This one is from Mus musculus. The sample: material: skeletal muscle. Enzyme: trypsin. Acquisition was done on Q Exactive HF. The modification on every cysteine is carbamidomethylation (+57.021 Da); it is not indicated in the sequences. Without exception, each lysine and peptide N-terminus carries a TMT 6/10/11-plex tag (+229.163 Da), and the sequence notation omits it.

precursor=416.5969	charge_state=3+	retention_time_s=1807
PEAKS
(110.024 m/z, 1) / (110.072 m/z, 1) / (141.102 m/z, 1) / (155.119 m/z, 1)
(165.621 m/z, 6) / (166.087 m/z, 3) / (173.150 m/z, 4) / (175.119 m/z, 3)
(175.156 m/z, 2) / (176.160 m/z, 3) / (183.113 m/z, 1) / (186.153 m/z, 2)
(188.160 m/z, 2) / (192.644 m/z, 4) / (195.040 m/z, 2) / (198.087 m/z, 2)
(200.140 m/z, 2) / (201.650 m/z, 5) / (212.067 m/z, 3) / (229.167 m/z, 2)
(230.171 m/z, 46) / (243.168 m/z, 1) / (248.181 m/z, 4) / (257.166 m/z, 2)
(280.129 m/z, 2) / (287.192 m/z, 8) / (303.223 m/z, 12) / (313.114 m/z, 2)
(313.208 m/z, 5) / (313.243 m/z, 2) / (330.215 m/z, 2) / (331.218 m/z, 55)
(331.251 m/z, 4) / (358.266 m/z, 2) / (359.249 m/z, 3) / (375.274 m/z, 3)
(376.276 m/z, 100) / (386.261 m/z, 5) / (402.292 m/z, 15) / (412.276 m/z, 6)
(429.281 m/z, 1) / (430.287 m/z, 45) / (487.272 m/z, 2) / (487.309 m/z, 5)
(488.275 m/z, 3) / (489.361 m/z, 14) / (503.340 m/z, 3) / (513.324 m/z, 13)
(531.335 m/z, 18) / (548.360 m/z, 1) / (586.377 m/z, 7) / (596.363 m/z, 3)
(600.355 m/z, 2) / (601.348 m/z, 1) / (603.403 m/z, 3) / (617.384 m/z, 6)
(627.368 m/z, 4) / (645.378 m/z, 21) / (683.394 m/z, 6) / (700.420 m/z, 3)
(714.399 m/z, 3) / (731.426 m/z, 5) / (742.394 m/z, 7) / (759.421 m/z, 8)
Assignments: [(230.171, "tag ion"), (303.223, "a(1)"), (331.218, "b(1)"), (358.266, "y(1)-18"), (359.249, "y(1)-17"), (376.276, "y(1)"), (402.292, "a(2)"), (412.276, "b(2)-18"), (430.287, "b(2)"), (489.361, "y(2)"), (503.340, "a(3)"), (513.324, "b(3)-18"), (531.335, "b(3)"), (586.377, "y(3)-17"), (603.403, "y(3)"), (617.384, "a(4)"), (627.368, "b(4)-18"), (645.378, "b(4)"), (700.420, "y(4)-17"), (731.426, "a(5)"), (742.394, "b(5)-17"), (759.421, "b(5)")]
Possible identities: {"TVTNNLK": 0.99}
Modified residues: only the fixed ones
Elemental formula: C49[13C]8H100N12[15N]2O16
Error: +3.0 ppm
Share of listed intensity explained: 77%
Bond coverage: 6 of 6
Protein: Tropomyosin alpha-1 chain (Tpm1, P58771)
Protein's organism: Mus musculus
Neutral mass: 1246.769 Da
Residues whose order the peaks leave open: none